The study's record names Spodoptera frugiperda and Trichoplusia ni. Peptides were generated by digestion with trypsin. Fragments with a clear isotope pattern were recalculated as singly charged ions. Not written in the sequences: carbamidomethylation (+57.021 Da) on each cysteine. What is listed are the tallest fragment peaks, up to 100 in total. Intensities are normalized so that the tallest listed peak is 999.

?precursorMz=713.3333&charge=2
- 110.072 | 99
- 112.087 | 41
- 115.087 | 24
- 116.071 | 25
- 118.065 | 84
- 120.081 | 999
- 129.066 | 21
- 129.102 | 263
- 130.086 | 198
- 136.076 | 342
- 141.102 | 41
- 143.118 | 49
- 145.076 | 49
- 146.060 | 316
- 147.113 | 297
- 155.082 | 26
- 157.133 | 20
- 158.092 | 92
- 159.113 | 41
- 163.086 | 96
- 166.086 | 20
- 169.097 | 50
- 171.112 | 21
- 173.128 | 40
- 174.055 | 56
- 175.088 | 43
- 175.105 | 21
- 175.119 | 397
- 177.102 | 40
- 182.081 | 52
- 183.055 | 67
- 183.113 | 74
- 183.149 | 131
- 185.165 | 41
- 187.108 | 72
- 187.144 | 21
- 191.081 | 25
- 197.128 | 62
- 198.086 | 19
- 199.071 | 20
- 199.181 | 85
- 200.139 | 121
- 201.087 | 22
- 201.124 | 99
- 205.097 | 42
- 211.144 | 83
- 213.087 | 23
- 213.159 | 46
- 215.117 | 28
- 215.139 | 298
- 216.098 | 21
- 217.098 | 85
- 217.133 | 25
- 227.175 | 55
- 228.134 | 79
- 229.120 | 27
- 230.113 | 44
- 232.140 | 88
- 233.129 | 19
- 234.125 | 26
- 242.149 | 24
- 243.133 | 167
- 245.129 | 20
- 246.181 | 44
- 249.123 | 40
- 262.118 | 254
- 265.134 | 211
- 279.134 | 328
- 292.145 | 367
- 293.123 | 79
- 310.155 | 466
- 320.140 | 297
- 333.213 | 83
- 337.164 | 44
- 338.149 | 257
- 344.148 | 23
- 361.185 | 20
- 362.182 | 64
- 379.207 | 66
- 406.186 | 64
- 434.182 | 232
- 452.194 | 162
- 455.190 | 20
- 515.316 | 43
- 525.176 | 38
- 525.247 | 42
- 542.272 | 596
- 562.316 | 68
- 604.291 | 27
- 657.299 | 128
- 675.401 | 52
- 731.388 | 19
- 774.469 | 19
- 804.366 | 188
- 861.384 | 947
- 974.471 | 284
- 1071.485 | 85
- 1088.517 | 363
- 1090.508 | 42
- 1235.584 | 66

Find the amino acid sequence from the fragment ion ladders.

Taking the precursor at m/z 713.3333 with its charge of 2+, we get a neutral mass of 1424.652 Da.

The y-ion series, read from the C-terminus, with a start of 19.018 (water plus a proton):
y1 175.119: +156.101 = R
y2 232.140: +57.021 = G
y3 379.207: +147.067 = F
y4 542.272: +163.065 = Y
y5 657.299: +115.027 = D
y6 804.366: +147.067 = F
y7 861.384: +57.018 = G
y8 974.471: +113.087 = L/I
y9 1088.517: +114.046 = N
y10 1235.584: +147.067 = F
Delta (MH+ - last y): 190.08 = W(+3.99)

Beginning at a proton (1.007), read the b ions from the N-terminus:
b ion 338.149: +337.142 = an unresolved gap
b ion 452.194: +114.045 = N

matched_peptide = W[+3.9949]FNIGFDYFGR; calculated_mass = 1424.651 Da. The steps do not tell L from I, so the letters chosen there are not shown by the ladders.

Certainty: 90%
Fragment annotation:
immonium R-NH3	112.087
immonium F	120.081
immonium Y	136.076
internal IG-CO	143.118
y1-NH3	158.092
a1	163.086
internal IG	171.112
y1	175.119
internal GF-CO	177.102
internal NI-CO	200.139
internal GF	205.097
y2-NH3	215.117
internal NI	228.134
y2	232.140
internal FN-CO	234.125
internal FN	262.118
a2	310.155
b2-H2O	320.140
b2	338.149
y3-NH3	362.182
y3	379.207
b3-H2O	434.182
b3	452.194
y4-NH3	525.247
y4	542.272
b5-H2O	604.291
y5	657.299
y6	804.366
y7	861.384
y8	974.471
y9-NH3	1071.485
y9	1088.517
y10	1235.584